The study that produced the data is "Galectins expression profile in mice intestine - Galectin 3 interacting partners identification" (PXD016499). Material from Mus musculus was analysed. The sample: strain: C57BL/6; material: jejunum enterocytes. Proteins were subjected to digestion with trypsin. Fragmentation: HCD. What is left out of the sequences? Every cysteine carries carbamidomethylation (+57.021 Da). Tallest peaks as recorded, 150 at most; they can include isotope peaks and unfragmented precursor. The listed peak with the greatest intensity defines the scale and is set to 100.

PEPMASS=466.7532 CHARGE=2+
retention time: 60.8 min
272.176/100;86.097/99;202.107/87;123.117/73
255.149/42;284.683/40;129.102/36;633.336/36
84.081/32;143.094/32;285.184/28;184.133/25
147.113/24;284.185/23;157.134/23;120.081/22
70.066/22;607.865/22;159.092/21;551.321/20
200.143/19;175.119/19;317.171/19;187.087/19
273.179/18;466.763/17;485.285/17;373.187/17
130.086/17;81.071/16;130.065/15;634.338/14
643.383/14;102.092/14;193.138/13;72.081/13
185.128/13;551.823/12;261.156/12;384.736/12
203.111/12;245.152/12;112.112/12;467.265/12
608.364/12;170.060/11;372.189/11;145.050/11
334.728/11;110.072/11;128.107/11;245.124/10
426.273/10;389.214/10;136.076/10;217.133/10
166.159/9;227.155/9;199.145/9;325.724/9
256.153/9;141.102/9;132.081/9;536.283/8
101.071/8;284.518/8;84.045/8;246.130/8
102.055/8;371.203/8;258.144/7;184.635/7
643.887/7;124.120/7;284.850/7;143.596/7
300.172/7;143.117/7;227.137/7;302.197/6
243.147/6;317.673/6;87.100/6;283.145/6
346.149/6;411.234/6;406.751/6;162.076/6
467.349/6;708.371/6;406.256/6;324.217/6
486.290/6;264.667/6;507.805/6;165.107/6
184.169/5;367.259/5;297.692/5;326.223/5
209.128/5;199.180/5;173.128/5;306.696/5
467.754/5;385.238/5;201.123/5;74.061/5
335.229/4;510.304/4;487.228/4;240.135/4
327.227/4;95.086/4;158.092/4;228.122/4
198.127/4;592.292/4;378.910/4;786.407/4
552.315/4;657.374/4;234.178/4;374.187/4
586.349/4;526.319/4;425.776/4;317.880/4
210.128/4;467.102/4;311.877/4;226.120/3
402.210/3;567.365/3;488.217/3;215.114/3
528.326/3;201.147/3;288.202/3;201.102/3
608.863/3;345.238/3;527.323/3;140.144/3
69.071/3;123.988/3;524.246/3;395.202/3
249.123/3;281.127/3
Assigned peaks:
147.11: y1
261.16: y2
389.21: y3
536.28: y4
633.34: y5
317.17: y5++
300.17: b2
129.10: y1-H2O
130.09: y1-NH3
243.15: y2-H2O
371.20: y3-H2O
372.19: y3-NH3
272.18: a2
373.19: int(PFQ)
487.23: int(PFQN)
70.07: P immonium
84.05: Q-NH3 immonium
84.08: K-NH3 immonium
86.10: L/I immonium
101.07: Q immonium
120.08: F immonium
159.09: W immonium
87.10: L/I immonium isotope
273.18: a2 isotope
317.67: y5++ isotope
374.19: int(PFQ) isotope
634.34: y5 isotope
Assignment: WIPFQNK
Match confidence: very high
Modifications: none; Theoretical neutral mass: 931.4916 Da; Share of listed intensity explained: 32%; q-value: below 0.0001; Organism: Mus musculus; Observed mass: 931.492 Da; Order not shown by the fragments: W1-I2